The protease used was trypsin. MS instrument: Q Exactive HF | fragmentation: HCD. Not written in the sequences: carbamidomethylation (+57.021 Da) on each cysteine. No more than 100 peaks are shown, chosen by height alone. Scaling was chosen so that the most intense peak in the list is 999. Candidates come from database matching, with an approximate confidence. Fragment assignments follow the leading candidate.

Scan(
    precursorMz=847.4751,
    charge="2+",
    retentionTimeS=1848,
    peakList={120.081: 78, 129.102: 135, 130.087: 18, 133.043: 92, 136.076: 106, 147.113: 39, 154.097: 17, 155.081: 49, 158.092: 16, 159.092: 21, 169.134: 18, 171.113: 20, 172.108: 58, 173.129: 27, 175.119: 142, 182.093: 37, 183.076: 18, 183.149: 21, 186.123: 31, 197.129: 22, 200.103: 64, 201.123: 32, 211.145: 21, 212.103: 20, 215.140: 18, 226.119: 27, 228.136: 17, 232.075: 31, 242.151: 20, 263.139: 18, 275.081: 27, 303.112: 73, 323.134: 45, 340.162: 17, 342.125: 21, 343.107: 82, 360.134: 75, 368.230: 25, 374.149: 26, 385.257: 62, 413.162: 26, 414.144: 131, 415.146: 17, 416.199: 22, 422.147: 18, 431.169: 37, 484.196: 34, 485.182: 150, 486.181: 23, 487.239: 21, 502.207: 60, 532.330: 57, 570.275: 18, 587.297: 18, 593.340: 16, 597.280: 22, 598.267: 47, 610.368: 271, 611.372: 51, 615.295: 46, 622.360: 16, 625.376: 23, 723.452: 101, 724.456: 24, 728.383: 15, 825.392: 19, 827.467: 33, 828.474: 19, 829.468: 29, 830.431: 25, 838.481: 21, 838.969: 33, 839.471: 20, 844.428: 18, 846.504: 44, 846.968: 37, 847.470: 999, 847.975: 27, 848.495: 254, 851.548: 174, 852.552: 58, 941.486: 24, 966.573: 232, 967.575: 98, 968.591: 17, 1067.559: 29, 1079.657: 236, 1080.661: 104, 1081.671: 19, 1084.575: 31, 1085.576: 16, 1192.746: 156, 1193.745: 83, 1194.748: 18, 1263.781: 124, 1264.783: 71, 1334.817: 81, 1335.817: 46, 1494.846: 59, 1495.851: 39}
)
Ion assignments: {"175.119": "y1 +R", "385.257": "y3 +PI", "610.368": "y5 +PQ", "723.452": "y6 +L", "851.548": "y7 +K", "966.573": "y8 +D", "1079.657": "y9 +I", "1192.746": "y10 +L", "1263.781": "y11 +A", "1334.817": "y12 +A", "1494.846": "y13 +C", "200.103": "b2 +QA", "360.134": "b3 +C", "431.169": "b4 +A", "502.207": "b5 +A", "615.295": "b6 +L", "728.383": "b7 +I", "1084.575": "b10 +DKL", "158.092": "y1-17", "368.230": "y3-17", "593.340": "y5-17", "182.093": "b2-18", "183.076": "b2-17", "342.125": "b3-18", "343.107": "b3-17", "413.162": "b4-18", "414.144": "b4-17", "484.196": "b5-18", "485.182": "b5-17", "597.280": "b6-18", "598.267": "b6-17", "825.392": "b8-18", "1067.559": "b10-17", "172.108": "a2", "587.297": "a6", "838.969": "precursor-17^2", "847.470": "precursor^2", "183.149": "LP-28 internal", "211.145": "LP internal", "226.119": "PQ internal", "232.075": "AC internal", "303.112": "ACA internal", "374.149": "ACAA internal", "416.199": "CAAL internal", "133.043": "imm(C(cam))", "415.146": "b4-17 13C", "611.372": "y5 13C", "724.456": "y6 13C", "839.471": "precursor-17^2 13C", "847.975": "precursor^2 13C", "852.552": "y7 13C", "967.575": "y8 13C", "1080.661": "y9 13C", "1081.671": "y9 13C2", "1085.576": "b10 13C", "1193.745": "y10 13C", "1194.748": "y10 13C2", "1264.783": "y11 13C", "1335.817": "y12 13C", "1495.851": "y13 13C"}
Peptide call: QACAALIDKLPQPIR (confident, 99%)
Modified residues: only the fixed ones
Monoisotopic mass: 1692.9345 Da
Precursor mass error: +0.7 ppm
Matched intensity: 76%
Cleavages seen: 11 of 14
Order not fixed by the main ion series: Q1-A2, P11-Q12, P13-I14